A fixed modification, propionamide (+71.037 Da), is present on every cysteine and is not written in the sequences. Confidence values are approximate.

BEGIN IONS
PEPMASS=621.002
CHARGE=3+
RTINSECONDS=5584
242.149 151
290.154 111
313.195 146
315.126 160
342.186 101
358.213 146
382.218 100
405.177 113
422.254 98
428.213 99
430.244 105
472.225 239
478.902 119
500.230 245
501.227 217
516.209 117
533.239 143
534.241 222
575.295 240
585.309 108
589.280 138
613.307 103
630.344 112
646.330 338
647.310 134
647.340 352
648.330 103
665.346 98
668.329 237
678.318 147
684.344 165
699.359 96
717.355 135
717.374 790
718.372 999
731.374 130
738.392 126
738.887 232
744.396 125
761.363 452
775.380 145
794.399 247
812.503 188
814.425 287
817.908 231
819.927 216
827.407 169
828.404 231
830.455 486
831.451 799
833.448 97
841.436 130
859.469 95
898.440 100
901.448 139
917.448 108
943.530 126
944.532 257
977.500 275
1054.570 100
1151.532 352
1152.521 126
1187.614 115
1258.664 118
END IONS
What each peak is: 358.213: y3 +NPK | 814.425: y7 | 977.500: y8 +Y | 1151.532: y9 +C | 668.329: y11++ +AL | 761.363: y13++ +AD | 817.908: y14++ +L
Putative peptide: LILADALCYAHTFNPK, 90%
Mods: only the fixed ones; Chemical formula: C86H133N21O23S; Backbone bonds with an ion: 7 of 15; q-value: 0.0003; Protein's organism: Homo sapiens; Measured neutral mass: 1859.984 Da; Order not fixed by the main ion series: A4-D5, A6-L7, A10-F13, N14-K16

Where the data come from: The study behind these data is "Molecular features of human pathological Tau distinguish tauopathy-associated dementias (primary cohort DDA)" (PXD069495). Species sampled: Homo sapiens. Experimental condition: material: cerebral cortex; clinical group: chronic traumatic encephalopathy; extract: sarkosyl-insoluble fraction. The digesting enzyme was trypsin. The measurements were made on timsTOF Pro.